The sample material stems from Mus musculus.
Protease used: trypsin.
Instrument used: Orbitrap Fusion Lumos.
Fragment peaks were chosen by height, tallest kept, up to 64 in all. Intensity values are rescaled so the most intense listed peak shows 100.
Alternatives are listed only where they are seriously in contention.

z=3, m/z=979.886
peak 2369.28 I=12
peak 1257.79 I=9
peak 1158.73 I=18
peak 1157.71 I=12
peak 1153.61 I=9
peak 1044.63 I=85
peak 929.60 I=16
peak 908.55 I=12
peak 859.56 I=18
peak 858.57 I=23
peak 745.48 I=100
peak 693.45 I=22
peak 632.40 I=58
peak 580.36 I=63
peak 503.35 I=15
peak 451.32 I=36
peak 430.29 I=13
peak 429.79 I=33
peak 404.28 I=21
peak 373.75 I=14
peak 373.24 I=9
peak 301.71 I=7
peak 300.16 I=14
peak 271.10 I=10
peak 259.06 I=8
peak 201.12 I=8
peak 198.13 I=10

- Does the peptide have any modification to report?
  Yes, this peptide has a TMTpro tag on the N-terminus and a TMTpro tag on K21.

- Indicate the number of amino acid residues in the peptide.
  It contains 21 residues.

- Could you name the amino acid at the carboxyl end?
  Lysine (K)

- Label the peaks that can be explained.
  745.48 [b4]; 1044.63 [b7]; 580.36 [y2]; 632.40 [b3]; 451.32 [y1]; 858.57 [b5]; 693.45 [y3]; 404.28 [b1]; 929.60 [b6]; 503.35 [b2]; 300.16 [internal-LAD]; 908.55 [y5]; 1157.71 [b8]; 201.12 [internal-SL]

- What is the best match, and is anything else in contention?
  1. [+304.2071]-VVELLADIVQNSSLEDSQIEK[+304.2071] - almost certain, 99%

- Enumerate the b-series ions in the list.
  b1, b2, b3, b4, b5, b6, b7 and b8.

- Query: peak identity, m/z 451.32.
  The peak at m/z 451.32 is y1: the last residue (K), charge 1+.